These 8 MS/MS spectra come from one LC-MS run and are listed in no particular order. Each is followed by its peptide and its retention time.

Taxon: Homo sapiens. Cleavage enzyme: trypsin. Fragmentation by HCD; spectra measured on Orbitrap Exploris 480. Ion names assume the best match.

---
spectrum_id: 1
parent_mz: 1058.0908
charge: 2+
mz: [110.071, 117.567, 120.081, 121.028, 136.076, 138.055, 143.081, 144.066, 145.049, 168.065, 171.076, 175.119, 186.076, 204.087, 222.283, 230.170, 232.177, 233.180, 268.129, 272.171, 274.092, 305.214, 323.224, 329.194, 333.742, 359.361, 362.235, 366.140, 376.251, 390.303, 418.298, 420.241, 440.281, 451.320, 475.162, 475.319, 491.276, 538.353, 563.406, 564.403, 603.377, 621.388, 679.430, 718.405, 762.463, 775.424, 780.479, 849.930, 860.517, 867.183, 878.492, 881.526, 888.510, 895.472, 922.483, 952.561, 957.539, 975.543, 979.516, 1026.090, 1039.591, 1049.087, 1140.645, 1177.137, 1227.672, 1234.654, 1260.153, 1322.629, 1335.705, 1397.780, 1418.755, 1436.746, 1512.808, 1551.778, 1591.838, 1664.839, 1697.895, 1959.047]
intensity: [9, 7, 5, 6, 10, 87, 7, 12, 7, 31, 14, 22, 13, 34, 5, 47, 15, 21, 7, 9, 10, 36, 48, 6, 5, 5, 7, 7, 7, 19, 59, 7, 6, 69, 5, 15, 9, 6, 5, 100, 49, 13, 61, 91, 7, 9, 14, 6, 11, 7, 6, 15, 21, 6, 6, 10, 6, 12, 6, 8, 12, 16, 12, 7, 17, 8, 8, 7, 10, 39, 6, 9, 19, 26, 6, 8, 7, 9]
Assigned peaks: 564.403 [y2], 718.405 [b4], 451.320 [y1], 679.430 [y3], 418.298 [b1], 603.377 [b3], 1397.780 [y11], 305.214 [tag ion], 1551.778 [b13], 888.510 [b6], 1512.808 [y12], 390.303 [a1], 1227.672 [y9], 1049.087 [p-18^2], 881.526 [y5], 475.319 [b2], 780.479 [y4], 975.543 [b7], 1140.645 [y8], 1039.591 [y7], 860.517 [a6], 1335.705 [b11], 952.561 [y6], 1436.746 [b12], 775.424 [b5], 1234.654 [b10], 762.463 [y4-18], 1697.895 [y14], 957.539 [b7-18], 1418.755 [b12-18]
Peptide: [+304.2071]-IGQDGISTSATTN[+0.9840]LK[+304.2071] [very strong]
Retention time: 75.2 min

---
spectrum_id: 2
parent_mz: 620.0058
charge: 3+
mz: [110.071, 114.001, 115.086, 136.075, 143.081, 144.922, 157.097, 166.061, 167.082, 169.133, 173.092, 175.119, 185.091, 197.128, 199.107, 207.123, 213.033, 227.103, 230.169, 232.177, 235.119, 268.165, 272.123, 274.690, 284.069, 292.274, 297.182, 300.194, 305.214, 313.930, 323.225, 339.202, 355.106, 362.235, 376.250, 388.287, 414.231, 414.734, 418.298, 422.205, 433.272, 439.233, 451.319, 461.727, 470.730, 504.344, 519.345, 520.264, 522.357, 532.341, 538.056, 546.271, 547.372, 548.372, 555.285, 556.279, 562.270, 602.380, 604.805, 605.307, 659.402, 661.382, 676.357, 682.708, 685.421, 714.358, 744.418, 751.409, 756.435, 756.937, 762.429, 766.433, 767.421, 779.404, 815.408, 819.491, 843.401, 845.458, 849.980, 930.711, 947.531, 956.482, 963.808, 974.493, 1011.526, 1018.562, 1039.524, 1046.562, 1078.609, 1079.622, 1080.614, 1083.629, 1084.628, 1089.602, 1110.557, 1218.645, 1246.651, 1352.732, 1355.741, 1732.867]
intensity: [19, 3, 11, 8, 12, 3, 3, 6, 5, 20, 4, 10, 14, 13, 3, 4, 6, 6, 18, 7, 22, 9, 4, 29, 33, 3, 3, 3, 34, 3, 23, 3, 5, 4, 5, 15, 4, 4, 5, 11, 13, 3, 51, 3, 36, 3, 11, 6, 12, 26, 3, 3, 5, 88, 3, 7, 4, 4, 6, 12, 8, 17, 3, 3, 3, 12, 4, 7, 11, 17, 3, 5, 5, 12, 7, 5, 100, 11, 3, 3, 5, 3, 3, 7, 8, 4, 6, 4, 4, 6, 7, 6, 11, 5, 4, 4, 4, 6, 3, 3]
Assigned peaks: 843.401 [b7], 548.372 [y2], 451.319 [y1], 470.730 [b8^2], 305.214 [tag ion], 274.690 [y2^2], 197.128 [b2-64], 779.404 [b7-64], 714.358 [b6], 422.205 [b7^2], 268.165 [internal PVA], 1011.526 [a9], 659.402 [y3-18], 815.408 [a7], 1039.524 [b9], 520.264 [b9^2], 819.491 [y5], 1046.562 [b10-64], 272.123 [internal AAE], 1110.557 [b10], 461.727 [b8-18^2], 546.271 [b4], 339.202 [internal PVAA]
Peptide: M[+15.9949]LREPAEPVAAEPK[+304.2071] [strong]; alternatively MLREP[+15.9949]AEPVAAEPK[+304.2071] [very weak]
The fragments leave the site open.
Retention time: 41.0 min

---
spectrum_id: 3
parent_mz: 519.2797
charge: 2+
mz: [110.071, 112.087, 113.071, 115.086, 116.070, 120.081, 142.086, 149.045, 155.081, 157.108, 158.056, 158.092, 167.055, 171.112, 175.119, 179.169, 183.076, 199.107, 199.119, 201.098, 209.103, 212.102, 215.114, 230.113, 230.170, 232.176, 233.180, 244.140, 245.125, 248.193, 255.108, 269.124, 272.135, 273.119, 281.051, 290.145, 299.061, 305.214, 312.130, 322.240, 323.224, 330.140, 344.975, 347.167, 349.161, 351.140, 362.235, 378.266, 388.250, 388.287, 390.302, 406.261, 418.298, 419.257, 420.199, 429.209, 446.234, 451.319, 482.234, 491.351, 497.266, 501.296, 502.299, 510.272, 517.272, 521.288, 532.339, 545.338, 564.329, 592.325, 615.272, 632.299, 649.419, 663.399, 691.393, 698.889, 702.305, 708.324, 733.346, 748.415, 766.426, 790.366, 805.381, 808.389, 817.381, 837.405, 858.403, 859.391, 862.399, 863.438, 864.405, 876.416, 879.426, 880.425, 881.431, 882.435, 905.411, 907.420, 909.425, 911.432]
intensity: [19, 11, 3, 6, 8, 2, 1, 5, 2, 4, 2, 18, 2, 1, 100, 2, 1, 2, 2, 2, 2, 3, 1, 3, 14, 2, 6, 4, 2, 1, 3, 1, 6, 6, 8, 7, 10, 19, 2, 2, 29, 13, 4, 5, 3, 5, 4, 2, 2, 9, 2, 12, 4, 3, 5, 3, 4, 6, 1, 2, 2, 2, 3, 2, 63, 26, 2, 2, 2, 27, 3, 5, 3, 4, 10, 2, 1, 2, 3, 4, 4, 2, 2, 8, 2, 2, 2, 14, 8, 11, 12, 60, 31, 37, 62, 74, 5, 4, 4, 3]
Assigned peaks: 175.119 [y1], 517.272 [y5], 592.325 [b3], 521.288 [b2], 305.214 [tag ion], 158.092 [y1-17], 330.140 [y3-17], 406.261 [b1], 863.438 [b6], 112.087 [imm(R-17)], 691.393 [b4], 290.145 [y2], 273.119 [y2-17], 272.135 [y2-18], 632.299 [y6], 347.167 [y3], 663.399 [a4], 446.234 [y4], 748.415 [b5], 157.108 [y1-18], 429.209 [y4-17], 615.272 [y6-17], 510.272 [p-18^2], 564.329 [a3], 378.266 [a1]
Peptide: [+304.2071]-TDAVGDR [very strong]
Retention time: 24.1 min

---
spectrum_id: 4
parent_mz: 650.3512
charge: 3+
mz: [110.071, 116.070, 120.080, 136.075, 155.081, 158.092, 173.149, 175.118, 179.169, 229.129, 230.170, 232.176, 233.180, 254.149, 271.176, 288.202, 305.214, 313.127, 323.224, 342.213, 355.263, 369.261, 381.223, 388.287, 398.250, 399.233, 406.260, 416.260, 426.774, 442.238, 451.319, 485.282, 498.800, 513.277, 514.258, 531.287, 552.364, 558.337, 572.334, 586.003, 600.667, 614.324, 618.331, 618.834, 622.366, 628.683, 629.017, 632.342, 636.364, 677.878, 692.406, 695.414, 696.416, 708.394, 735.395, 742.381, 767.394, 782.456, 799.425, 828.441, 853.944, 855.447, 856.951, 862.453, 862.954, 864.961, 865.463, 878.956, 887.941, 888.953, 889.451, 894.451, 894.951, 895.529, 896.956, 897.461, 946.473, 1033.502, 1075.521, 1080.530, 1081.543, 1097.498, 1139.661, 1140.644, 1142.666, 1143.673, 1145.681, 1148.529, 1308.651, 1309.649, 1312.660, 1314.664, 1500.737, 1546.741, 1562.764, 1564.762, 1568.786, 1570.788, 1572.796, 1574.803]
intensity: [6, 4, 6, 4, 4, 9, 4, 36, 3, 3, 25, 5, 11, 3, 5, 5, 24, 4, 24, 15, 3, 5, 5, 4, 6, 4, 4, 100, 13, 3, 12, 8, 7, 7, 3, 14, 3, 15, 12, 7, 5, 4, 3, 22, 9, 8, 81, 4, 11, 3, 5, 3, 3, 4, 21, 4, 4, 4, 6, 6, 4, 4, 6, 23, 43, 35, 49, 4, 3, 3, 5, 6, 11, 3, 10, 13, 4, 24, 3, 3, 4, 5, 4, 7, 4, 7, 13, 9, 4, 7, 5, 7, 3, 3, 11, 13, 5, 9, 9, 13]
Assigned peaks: 416.260 [y3], 629.017 [p-64^3], 175.118 [y1], 305.214 [tag ion], 1033.502 [y9-64], 531.287 [y4], 426.774 [b2^2], 572.334 [b5^2], 636.364 [b6^2], 1148.529 [y10-64], 158.092 [y1-17], 513.277 [y4-18], 498.800 [b4^2], 120.080 [imm(F)], 398.250 [y3-18], 288.202 [y2], 889.451 [y7-64], 369.261 [b1^2], 1097.498 [y9], 271.176 [y2-17], 946.473 [y8-64], 614.324 [y5-64], 742.381 [y6-64], 767.394 [b8^2], 878.956 [b10-18^2], 399.233 [y3-17], 514.258 [y4-17]
Peptide: [+304.2071]-K[+304.2071]DSGFQM[+15.9949]N[+0.9840]QLR [very strong]
Retention time: 43.4 min

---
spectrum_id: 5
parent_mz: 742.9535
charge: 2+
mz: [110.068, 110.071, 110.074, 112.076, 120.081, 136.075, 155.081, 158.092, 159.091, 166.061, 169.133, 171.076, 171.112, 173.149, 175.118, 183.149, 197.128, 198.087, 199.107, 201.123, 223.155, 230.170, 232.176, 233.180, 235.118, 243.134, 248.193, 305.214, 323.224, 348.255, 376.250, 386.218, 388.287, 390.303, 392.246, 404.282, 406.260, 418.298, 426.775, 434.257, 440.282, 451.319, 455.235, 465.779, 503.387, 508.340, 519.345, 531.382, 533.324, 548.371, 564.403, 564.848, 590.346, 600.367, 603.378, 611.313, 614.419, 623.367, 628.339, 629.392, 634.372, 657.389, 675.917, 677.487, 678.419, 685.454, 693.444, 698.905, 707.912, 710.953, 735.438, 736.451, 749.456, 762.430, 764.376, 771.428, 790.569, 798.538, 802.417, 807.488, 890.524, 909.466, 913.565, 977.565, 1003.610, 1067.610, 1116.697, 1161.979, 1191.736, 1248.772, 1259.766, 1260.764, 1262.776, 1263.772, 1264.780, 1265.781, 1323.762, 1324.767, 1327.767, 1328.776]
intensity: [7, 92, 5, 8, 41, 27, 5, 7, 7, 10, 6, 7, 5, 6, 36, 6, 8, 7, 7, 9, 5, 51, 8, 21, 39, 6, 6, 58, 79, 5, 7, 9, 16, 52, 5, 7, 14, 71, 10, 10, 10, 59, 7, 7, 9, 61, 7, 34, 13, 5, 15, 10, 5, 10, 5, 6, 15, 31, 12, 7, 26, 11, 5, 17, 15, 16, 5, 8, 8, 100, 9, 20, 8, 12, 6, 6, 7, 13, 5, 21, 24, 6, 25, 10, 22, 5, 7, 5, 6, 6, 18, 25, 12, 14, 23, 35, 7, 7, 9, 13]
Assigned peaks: 710.953 [p-64^2], 418.298 [b1], 508.340 [y2], 451.319 [y1], 305.214 [tag ion], 390.303 [a1], 531.382 [b2], 623.367 [y3], 913.565 [b6-64], 890.524 [y6-64], 1003.610 [y7-64], 807.488 [y5], 736.451 [y4], 685.454 [b4-64], 678.419 [b3], 614.419 [b3-64], 798.538 [b5-64], 977.565 [b6], 503.387 [a2], 749.456 [b4], 1067.610 [y7]
Peptide: [+304.2071]-ILM[+15.9949]AIN[+0.9840]GK[+304.2071] [very strong]
Retention time: 83.0 min

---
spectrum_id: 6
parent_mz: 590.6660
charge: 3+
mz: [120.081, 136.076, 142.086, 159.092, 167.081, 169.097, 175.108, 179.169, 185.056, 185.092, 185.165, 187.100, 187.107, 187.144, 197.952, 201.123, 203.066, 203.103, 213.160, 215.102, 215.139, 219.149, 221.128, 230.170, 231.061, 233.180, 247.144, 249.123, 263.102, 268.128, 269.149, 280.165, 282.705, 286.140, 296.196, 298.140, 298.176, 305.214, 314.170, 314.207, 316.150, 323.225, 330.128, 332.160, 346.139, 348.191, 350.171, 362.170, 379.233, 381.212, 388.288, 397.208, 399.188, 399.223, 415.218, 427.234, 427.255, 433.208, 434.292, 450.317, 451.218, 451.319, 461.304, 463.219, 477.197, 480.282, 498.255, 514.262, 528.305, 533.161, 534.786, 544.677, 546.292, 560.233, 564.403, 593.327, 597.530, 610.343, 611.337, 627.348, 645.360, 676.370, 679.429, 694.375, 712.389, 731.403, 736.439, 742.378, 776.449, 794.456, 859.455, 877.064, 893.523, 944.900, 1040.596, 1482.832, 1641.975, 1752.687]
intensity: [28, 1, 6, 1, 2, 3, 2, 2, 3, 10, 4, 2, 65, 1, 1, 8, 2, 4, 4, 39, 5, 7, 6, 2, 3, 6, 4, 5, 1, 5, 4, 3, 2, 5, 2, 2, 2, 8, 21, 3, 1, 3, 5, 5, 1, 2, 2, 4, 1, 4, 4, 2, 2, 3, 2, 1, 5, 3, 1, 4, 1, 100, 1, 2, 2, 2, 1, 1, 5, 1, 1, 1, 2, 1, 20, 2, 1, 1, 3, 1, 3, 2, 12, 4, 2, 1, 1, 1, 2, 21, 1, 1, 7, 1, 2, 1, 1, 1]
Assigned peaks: 451.319 [y1], 187.107 [a2], 215.102 [b2], 120.081 [imm(F)], 794.456 [y4], 314.170 [b3], 564.403 [y2], 679.429 [y3], 185.092 [internal TT-18], 305.214 [tag ion], 219.149 [internal FV-28], 893.523 [y5], 221.128 [internal TF-28], 249.123 [internal TF], 427.255 [b4], 215.139 [internal LT], 330.128 [internal VDD], 528.305 [b5], 332.160 [internal TTF-18], 362.170 [internal FVD], 247.144 [internal FV], 213.160 [internal VL], 185.165 [internal VL-28], 203.103 [internal TT], 611.337 [b6-18], 314.207 [internal VLT], 231.061 [internal DD], 296.196 [internal VLT-18], 1040.596 [y6], 282.705 [y2^2], 175.108 [internal TT-28], 776.449 [y4-18], 350.171 [internal TTF], 477.197 [internal FVDD], 463.219 [internal TFVD], 712.389 [b7-18], 348.191 [internal TFV], 203.066 [internal DD-28], 859.455 [b8-18], 187.144 [internal LT-28], 451.218 [internal TTTF], 434.292 [y1-17]
Peptide: DVVLTTTFVDDIK[+304.2071] [very strong]
Retention time: 96.6 min

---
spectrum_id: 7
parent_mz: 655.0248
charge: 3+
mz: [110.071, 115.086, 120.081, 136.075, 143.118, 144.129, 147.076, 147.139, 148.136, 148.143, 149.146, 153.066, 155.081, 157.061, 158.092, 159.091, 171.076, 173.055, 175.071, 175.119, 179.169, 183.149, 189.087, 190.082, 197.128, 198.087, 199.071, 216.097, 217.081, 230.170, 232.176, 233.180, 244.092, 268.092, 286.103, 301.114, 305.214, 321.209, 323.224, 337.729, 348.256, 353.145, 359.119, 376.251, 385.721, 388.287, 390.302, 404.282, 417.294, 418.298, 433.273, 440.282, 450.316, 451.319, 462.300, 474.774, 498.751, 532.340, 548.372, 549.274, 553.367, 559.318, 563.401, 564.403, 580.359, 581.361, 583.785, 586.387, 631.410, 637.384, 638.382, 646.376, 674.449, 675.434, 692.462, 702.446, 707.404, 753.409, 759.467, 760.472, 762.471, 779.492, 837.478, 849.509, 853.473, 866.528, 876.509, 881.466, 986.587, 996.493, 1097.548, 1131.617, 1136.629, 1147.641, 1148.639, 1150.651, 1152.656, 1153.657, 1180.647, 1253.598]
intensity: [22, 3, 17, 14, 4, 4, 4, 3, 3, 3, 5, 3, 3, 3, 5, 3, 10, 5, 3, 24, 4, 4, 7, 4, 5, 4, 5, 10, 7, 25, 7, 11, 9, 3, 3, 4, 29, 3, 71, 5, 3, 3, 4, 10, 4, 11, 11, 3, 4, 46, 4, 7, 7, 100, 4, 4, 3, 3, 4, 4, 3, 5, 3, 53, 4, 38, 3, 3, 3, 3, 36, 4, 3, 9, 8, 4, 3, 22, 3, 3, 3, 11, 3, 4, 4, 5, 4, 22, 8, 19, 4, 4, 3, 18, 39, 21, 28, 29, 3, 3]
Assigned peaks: 451.319 [y1], 564.403 [y2], 418.298 [b1], 581.361 [b2], 638.382 [b3], 305.214 [tag ion], 753.409 [b4], 881.466 [b5], 996.493 [b6], 136.075 [imm(Y)], 779.492 [y4], 390.302 [a1], 675.434 [y3-17], 692.462 [y3], 866.528 [y5], 359.119 [internal N[+0.9840]QD], 1097.548 [b7], 853.473 [a5], 301.114 [internal GN[+0.9840]Q], 1253.598 [b9-18], 553.367 [a2], 674.449 [y3-18], 762.471 [y4-17]
Peptide: [+304.2071]-IYGN[+0.9840]QDTSSQLK[+304.2071] [very strong]
Retention time: 66.1 min

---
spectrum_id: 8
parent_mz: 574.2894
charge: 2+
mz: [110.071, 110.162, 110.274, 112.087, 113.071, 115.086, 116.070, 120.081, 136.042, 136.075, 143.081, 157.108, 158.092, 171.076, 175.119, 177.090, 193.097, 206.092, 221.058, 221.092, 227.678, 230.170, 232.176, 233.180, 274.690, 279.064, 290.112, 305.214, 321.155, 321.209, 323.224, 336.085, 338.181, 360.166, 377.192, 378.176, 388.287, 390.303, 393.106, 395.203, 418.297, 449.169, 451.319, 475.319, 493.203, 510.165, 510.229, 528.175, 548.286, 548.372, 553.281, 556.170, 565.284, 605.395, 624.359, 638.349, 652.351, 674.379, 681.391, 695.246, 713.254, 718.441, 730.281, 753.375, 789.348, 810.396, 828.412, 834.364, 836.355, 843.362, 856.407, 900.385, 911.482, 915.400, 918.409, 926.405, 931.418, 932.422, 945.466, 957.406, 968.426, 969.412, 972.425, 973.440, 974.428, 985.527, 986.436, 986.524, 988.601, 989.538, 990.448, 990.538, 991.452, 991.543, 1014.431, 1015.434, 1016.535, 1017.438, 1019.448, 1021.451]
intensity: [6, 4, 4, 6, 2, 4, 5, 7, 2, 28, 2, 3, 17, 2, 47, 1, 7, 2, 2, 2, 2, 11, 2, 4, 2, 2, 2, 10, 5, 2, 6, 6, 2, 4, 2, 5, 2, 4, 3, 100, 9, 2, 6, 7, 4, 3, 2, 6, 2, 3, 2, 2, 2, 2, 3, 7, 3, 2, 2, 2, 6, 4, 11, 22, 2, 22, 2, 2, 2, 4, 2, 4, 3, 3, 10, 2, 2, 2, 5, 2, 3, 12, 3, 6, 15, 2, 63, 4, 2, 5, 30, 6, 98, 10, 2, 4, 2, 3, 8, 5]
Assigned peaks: 395.203 [y3], 175.119 [y1], 136.075 [imm(Y)], 753.375 [b4], 810.396 [b5], 158.092 [y1-17], 730.281 [y6], 305.214 [tag ion], 418.297 [b1], 638.349 [b3], 475.319 [b2], 112.087 [imm(R-17)], 713.254 [y6-17], 336.085 [internal GM[+31.9898]D], 321.155 [y2-17], 378.176 [y3-17], 493.203 [y4-17], 390.303 [a1], 393.106 [internal GM[+31.9898]DG], 157.108 [y1-18], 510.229 [y4], 565.284 [p-18^2], 338.181 [y2], 377.192 [y3-18]
Peptide: [+304.2071]-LGM[+31.9898]DGYR [strong]
Retention time: 38.7 min